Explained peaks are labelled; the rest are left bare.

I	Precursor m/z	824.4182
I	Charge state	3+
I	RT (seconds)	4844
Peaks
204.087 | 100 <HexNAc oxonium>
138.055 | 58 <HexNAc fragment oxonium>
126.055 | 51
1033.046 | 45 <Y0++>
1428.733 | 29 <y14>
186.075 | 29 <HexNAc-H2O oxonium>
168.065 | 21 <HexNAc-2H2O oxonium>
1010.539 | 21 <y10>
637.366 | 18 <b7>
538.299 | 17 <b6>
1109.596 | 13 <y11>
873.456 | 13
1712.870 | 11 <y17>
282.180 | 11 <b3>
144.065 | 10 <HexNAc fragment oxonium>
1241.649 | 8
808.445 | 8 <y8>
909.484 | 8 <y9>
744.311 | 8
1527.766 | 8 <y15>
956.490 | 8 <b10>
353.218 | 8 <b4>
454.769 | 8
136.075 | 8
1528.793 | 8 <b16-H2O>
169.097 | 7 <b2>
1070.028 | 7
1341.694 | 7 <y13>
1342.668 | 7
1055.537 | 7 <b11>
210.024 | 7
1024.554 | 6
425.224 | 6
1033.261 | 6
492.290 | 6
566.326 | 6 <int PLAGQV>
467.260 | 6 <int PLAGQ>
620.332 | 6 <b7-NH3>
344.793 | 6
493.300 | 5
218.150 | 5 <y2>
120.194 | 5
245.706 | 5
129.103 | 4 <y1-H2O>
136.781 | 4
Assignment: APLAGQVSTMVTTSTTTTVAK with O-linked sugar of composition HexNAc2 (+406.159 Da) (unlocalised)
Estimated probability: 90%
Precursor neutral mass: 2470.233 Da

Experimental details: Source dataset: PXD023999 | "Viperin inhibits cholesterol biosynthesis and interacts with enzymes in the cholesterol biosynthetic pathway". Sample organism: Homo sapiens. Sample conditions: strain: HEK293T; material: cells; genotype: 3x-FLAG empty vector; treatment: anti-FLAG pull-down; extract: anti-FLAG immunoprecipitation. The protease used was trypsin. Acquisition: HCD on Orbitrap Fusion.